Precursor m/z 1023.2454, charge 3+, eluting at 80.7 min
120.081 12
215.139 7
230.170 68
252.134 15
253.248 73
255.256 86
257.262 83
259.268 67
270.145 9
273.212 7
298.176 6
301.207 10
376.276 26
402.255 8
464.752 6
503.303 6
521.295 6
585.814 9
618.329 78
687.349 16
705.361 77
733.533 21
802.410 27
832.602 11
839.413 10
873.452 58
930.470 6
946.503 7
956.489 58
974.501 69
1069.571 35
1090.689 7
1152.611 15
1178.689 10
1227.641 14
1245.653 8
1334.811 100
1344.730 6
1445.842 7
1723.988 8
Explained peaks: 120.081 (immonium F), 215.139 (internal TL), 230.170 (cleaved tag), 252.134 (internal PAT-H2O), 270.145 (internal PAT), 273.212 (a1), 301.207 (b1), 376.276 (y1), 402.255 (b2), 503.303 (b3), 618.329 (b4), 687.349 (b5-H2O), 705.361 (b5), 733.533 (y2), 802.410 (b6), 832.602 (y3), 873.452 (b7), 946.503 (a8), 956.489 (b8-H2O), 974.501 (b8), 1069.571 (b9-H2O), 1090.689 (y5), 1227.641 (b11-H2O), 1245.653 (b11), 1334.811 (y7), 1344.730 (b12), 1445.842 (y8-H2O)
Proposed sequence: [+229.1629]-ATTDSPATLTGVIFEPFEEVK[+229.1629]K[+229.1629] (very high)
Modifications: a TMT 6/10/11-plex tag on the N-terminus, a TMT 6/10/11-plex tag on K21 and a TMT 6/10/11-plex tag on K22
Calculated mass: 3066.7098 Da
Precursor mass error: +1.5 ppm
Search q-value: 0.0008
Organism: Pisum sativum
Cleavage: one end was not made by the enzyme
Order taken from the database: L9-G11, I13-E15, P16-F17

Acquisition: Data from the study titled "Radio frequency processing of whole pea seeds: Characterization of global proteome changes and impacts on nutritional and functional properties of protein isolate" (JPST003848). Sample: Lathyrus oleraceus subsp. oleraceus. The sample: material: seed protein isolate. enzyme=trypsin. Analysis was carried out on Q Exactive.